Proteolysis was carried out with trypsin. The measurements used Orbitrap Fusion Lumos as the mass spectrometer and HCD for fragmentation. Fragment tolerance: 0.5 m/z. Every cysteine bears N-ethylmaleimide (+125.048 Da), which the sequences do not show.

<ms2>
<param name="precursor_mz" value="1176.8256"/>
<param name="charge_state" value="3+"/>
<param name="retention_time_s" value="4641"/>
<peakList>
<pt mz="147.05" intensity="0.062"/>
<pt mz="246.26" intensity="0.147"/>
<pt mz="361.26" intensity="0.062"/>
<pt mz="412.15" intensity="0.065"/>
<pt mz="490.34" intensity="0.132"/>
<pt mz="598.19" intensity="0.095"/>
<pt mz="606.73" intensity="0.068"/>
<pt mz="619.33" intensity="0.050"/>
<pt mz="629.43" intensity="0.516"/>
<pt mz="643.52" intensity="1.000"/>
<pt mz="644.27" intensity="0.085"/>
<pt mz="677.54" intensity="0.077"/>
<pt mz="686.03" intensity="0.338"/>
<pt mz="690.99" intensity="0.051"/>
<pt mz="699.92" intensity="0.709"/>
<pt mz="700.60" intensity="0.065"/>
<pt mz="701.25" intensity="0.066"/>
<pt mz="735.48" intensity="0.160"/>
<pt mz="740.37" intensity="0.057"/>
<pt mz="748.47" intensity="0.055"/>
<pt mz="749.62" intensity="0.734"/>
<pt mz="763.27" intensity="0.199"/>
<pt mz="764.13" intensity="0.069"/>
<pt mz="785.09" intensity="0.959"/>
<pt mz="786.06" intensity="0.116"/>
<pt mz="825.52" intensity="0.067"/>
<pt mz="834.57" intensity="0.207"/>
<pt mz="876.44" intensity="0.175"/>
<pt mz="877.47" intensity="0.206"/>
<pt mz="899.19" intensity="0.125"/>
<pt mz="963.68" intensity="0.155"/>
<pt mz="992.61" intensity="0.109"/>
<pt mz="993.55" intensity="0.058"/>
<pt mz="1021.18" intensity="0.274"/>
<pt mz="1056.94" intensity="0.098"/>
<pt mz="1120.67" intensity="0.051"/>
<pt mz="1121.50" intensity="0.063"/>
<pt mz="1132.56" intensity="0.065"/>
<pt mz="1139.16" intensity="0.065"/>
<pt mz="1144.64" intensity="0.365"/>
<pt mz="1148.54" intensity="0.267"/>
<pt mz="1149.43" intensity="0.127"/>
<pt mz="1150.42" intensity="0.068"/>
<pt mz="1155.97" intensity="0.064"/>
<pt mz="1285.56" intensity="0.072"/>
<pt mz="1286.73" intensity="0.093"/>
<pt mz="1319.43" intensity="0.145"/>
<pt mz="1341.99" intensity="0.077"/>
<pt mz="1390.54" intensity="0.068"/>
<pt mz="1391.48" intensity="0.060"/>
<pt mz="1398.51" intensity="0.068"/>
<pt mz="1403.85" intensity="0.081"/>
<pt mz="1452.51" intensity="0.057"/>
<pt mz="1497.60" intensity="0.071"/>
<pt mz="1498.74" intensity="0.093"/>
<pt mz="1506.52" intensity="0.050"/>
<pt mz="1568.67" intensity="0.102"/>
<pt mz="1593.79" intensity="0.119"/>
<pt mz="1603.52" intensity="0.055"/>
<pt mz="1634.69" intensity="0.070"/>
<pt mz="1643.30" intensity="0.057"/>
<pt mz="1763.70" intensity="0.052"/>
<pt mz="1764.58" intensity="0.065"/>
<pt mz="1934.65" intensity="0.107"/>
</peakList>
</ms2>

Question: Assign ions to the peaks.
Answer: y1 +K = 147.05, y2 +V = 246.26, y3 +D = 361.26, y4 +E = 490.34, y5 +E = 619.33, y6 +E = 748.47, y7 +E = 877.47, y8 +D = 992.61, y9 +E = 1121.50, y13 = 1603.52, b7 = 763.27, b8 +I = 876.44, b11 +SGQ = 1148.54, b12 +H = 1285.56, b12++ = 643.52, b13++ +L = 699.92, b14 +V = 1497.60, b14++ = 749.62, b15 +A = 1568.67, b15++ = 785.09, b16++ +V = 834.57, b17++ +E = 899.19, b19++ +ED = 1021.18, y11-H3PO4 = 1319.43, y12-H3PO4 = 1390.54, y14-H3PO4 = 1634.69, y15-H3PO4 = 1763.70, b4-H2O = 412.15, b16-H2O++ = 825.52, b22-H3PO4++ = 1155.97, b25-H3PO4++ = 1341.99, a7 = 735.48, a11 = 1120.67, b18++ or b9 = 963.68, parent-H3PO4+++ = 1144.64, b7 M+1 = 764.13, y8 M+1 = 993.55, b11 M+1 = 1149.43, y12-H3PO4 M+1 = 1391.48, y15-H3PO4 M+1 = 1764.58

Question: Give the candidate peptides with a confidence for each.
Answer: CGSGPVHISGQHLVAVEEDAES[Phospho]EDEEEEDVK
Confidence: 95%

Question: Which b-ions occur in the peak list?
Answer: b7, b8, b11, b12, b13, b14, b15, b16, b17 and b19.

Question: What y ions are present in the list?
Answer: y1, y2, y3, y4, y5, y6, y7, y8, y9 and y13.